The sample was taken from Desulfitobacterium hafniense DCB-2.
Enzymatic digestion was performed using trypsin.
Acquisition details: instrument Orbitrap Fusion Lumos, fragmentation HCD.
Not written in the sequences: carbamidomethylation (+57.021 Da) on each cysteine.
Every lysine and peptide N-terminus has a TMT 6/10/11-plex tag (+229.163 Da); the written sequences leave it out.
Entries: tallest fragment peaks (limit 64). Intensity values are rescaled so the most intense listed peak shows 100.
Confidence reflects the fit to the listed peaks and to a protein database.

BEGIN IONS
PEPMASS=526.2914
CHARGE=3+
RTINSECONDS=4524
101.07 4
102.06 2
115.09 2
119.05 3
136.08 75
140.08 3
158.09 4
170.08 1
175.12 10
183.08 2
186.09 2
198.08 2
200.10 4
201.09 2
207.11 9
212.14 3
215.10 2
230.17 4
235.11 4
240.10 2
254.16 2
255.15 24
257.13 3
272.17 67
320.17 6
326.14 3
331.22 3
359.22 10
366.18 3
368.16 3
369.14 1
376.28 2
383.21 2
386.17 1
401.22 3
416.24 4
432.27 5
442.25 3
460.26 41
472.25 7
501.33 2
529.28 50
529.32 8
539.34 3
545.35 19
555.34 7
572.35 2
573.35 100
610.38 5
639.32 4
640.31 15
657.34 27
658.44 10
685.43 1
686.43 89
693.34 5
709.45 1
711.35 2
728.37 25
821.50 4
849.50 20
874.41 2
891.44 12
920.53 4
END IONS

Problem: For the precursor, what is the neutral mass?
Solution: From (m/z − 1.00728) × 3 we get 1575.852 Da.

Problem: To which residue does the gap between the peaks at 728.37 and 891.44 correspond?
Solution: The spacing comes out at 163.07. That corresponds to tyrosine (Y), residue mass 163.06.

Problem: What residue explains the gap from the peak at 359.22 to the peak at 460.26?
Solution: The difference is 101.04, which corresponds to threonine (T), residue mass 101.05.

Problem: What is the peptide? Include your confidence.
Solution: ETLIYAQGAEPR
Posterior probability: 0.99
Next best: n/a

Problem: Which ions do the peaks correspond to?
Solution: Imm-Q (101.07); Imm-E (102.06); Imm-Y (136.08); y1-NH3 (158.09); y1 (175.12); int AE-H2O (183.08); int QG (186.09); int AQ (200.10); int AE (201.09); int YA-CO (207.11); tag ion (230.17); int YA (235.11); y2-H2O (254.16); y2-NH3 (255.15); int AQG (257.13); y2 (272.17); y6-H2O²⁺ (320.17); a1 (331.22); b1 (359.22); y3-H2O (383.21); int QGAE (386.17); y3 (401.22); a2 (432.27); b2-H2O (442.25); b2 (460.26); y4 (472.25); y5 (529.28); a3 (545.35); b3-H2O (555.34); b3 (573.35); y6-H2O (639.32); y6-NH3 (640.31); y6 (657.34); a4 (658.44); b4 (686.43); y7-NH3 (711.35); y7 (728.37); a5 (821.50); b5 (849.50); y8-NH3 (874.41); y8 (891.44); b6 (920.53)